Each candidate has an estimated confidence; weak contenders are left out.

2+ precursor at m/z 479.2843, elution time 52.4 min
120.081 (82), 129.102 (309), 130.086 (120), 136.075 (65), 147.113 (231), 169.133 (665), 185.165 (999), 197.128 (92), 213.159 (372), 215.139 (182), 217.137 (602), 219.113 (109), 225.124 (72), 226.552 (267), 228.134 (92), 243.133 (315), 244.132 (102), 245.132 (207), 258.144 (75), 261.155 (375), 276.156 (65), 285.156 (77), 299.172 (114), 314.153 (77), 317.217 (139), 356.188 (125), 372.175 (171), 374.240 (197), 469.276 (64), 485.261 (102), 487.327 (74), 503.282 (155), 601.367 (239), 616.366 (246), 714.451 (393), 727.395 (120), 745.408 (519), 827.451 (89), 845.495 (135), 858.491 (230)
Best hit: VLELEINK
P(correct): 0.99
Mods: none; Precursor error: -0.2 ppm; Share of listed intensity explained: 57%; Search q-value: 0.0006; Protein: Uncharacterized protein (Ferpe_0954, H9UC21); Position in protein: 208-215; Species: Fervidobacterium pennivorans
Identified fragments: a_2+ = 185.165; y_6+ = 745.408; y_2+ = 261.155; b_2+ = 213.159; int(LE) = 243.133; y_1-H2O+ = 129.102; y_5+ = 616.366; y_1+ = 147.113; y_7+ = 858.491; y_3+ = 374.240; int(LE-CO) = 215.139; int(ELE) = 372.175; y_4+ = 503.282; y_6-H2O+ = 727.395; y_1-NH3+ = 130.086; y_2-NH3+ = 244.132; int(LELE) = 485.261; int(IN) = 228.134; int(LE-H2O) = 225.124
Probably mixed in: LMINAVAVK (2+, m/z 479.79): b_2+ = 245.132; y_3+ = 317.217; y_5+ = 487.327; y_6+ = 601.367; y_7+ = 714.451; y_8+ = 845.495

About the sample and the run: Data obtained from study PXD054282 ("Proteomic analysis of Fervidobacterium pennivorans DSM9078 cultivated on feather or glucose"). Species sampled: Fervidobacterium pennivorans DSM 9078. Sample conditions: strain: DSM 9078; genome: CP003260. Enzyme used for proteolysis: trypsin. MS/MS acquired on Orbitrap Exploris 480.